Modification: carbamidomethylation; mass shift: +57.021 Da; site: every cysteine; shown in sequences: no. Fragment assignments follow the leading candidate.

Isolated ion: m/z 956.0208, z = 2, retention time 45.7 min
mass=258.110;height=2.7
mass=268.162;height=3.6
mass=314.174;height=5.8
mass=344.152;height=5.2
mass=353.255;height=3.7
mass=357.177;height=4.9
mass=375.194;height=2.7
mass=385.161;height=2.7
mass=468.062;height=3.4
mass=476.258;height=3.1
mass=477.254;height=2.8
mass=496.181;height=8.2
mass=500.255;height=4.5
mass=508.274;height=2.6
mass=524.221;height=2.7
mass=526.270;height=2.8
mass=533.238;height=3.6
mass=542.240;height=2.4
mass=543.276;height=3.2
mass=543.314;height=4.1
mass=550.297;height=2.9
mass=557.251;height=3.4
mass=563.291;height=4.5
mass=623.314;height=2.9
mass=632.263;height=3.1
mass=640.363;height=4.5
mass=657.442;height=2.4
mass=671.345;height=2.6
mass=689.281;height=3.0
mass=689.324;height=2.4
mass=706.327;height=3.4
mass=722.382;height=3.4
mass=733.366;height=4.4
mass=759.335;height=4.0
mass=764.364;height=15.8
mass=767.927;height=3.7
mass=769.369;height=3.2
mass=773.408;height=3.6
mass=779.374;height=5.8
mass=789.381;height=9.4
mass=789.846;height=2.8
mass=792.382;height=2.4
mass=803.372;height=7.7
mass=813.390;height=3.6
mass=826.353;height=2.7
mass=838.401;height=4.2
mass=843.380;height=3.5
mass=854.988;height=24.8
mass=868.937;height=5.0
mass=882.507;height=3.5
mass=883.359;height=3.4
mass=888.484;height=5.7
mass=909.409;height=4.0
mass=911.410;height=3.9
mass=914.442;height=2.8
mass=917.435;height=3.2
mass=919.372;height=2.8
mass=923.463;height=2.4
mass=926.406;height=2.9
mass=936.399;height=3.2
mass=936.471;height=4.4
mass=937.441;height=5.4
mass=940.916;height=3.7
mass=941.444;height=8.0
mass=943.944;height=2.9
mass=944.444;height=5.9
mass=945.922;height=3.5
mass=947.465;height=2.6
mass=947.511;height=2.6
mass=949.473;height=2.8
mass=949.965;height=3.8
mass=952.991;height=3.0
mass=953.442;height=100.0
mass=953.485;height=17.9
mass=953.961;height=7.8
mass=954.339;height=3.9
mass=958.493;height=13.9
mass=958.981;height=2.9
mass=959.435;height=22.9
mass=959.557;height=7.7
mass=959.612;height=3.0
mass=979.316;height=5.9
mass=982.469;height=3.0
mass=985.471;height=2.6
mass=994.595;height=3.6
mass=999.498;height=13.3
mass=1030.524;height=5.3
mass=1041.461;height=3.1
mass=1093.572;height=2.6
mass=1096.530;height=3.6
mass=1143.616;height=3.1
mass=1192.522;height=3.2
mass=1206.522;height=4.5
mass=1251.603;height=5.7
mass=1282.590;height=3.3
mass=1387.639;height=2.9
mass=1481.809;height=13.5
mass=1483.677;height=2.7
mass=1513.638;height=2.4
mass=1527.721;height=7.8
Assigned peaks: y5 = 563.291, b6 = 640.363, y7 = 789.381, y15^2+ = 854.988, y8 = 917.435, precursor-NH3^2+ = 947.511, b9 = 994.595, y9 = 1030.524, y10 = 1143.616, y13 = 1481.809
Interpretation: SDVKPLQIIQPEGPSFR (90%)
Modified residues: none
Theoretical neutral mass: 1910.0262 Da
Share of listed intensity explained: 13%
Bonds covered: 8 of 16
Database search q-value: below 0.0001
Measured neutral mass: 1910.027 Da
Stretches of unproven order: S1-D2, V3-K4, P5-L6, P11-E12, G13-R17

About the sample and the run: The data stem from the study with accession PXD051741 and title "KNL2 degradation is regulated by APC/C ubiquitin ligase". The sample material stems from Arabidopsis thaliana. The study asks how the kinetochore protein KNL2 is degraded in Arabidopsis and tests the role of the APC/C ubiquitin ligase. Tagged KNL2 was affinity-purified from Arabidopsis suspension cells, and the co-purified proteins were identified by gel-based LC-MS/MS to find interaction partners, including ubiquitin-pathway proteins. Recorded for this sample: extract: IgG bead affinity purification, in-gel tryptic digest. Protease used: trypsin. The instrument was maXis.